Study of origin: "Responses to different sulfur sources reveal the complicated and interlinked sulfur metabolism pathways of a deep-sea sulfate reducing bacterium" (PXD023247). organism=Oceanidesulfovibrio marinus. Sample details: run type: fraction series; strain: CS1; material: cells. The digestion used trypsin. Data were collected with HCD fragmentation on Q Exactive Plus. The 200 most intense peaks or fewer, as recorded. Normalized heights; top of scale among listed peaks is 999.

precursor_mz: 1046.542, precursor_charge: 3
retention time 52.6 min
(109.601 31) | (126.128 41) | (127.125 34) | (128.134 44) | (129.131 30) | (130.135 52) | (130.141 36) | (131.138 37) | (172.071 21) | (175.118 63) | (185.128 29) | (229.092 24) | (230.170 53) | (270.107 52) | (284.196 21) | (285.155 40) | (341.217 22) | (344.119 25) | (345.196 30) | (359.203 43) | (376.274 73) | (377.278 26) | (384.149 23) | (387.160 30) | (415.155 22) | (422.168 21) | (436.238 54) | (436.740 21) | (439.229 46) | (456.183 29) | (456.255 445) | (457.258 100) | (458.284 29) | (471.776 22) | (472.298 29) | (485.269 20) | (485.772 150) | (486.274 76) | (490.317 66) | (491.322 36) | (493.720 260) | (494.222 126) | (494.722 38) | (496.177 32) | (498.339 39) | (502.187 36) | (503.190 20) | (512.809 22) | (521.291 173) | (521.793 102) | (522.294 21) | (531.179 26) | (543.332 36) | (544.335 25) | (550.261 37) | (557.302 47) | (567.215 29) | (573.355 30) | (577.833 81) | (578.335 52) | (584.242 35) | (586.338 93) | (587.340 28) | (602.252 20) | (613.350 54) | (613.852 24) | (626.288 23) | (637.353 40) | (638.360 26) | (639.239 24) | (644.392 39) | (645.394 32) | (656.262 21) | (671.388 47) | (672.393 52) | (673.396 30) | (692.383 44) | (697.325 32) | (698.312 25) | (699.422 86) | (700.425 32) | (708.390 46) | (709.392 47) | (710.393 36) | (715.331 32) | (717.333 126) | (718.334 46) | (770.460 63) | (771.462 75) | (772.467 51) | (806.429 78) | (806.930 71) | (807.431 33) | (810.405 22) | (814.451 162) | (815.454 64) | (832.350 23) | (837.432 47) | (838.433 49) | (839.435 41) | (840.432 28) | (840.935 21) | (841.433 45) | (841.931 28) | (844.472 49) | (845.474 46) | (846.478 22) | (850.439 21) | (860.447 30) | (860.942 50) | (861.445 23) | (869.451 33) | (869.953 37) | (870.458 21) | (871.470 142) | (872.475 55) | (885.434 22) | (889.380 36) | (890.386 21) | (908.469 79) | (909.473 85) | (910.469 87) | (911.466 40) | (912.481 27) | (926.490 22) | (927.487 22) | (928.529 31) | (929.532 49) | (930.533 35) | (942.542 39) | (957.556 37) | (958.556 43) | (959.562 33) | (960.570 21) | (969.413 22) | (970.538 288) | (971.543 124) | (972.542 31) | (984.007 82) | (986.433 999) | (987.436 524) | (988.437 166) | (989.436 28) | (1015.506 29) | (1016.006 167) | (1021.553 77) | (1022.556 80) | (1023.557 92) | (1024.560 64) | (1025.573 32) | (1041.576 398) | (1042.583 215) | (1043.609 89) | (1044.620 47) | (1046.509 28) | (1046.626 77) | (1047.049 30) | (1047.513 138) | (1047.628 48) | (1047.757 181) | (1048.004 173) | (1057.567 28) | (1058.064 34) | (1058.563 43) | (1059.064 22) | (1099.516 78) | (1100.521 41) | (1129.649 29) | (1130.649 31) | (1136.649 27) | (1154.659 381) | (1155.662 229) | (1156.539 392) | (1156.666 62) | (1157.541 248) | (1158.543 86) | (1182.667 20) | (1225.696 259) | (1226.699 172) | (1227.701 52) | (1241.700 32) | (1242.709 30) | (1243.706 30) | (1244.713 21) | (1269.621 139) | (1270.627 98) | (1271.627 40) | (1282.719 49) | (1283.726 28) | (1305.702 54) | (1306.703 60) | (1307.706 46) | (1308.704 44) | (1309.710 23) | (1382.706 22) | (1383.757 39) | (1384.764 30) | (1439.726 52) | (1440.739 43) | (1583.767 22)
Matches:
1. [TMT6plex]-DLQLDGVAIAGTGNGSGLLGLPGDC[Carbamidomethyl]TPPSR | 0.99
Mods: a TMT 6/10/11-plex tag on the N-terminus and carbamidomethylation on C25
Bonds covered: 25 of 29
Precursor neutral mass: 3136.604 Da
Residues the ladder does not order: G13-N14, G15-S16, G23-D24, P28-S29
Explained peaks:
ion	m/z
y1	175.118
y3	359.203
y4	456.255
y5	557.302
y6	717.333
y8	889.380
y9	986.433
y9^2	493.720
y10	1099.516
y10^2	550.261
y11	1156.539
y12	1269.621
y13	1382.706
y14	1439.726
y16	1583.767
b1	345.196
b2	458.284
b3	586.338
b4	699.422
b5	814.451
b6	871.470
b7	970.538
b8	1041.576
b9	1154.659
b10	1225.696
b11	1282.719
b12	1383.757
y4-NH3	439.229
y9-NH3	969.413
b8-H2O	1023.557
b9-H2O	1136.649
a7	942.542
int. GN	172.071
int. AI	185.128
int. GNG	229.092
int. PGD	270.107
int. VAI	284.196
int. GVAI	341.217
whole tag	230.170
reporter ion	126.128
reporter ion	127.125
reporter ion	128.134
reporter ion	129.131
reporter ion	130.135
reporter ion	130.141
reporter ion	131.138
y4 isotope	457.258
y9^2 isotope	494.222
y9^2 2nd isotope	494.722
b3 isotope	587.340
b4 isotope	700.425
y6 isotope	718.334
b5 isotope	815.454
b6 isotope	872.475
y8 isotope	890.386
b7 isotope	971.543
b7 2nd isotope	972.542
y9 isotope	987.436
y9 2nd isotope	988.437
y9 3rd isotope	989.436
b8-H2O isotope	1024.560
b8 isotope	1042.583
y10 isotope	1100.521
b9 isotope	1155.662
b9 2nd isotope	1156.666
y11 isotope	1157.541
y11 2nd isotope	1158.543
b10 isotope	1226.699
b10 2nd isotope	1227.701
y12 isotope	1270.627
y12 2nd isotope	1271.627
b11 isotope	1283.726
b12 isotope	1384.764
y14 isotope	1440.739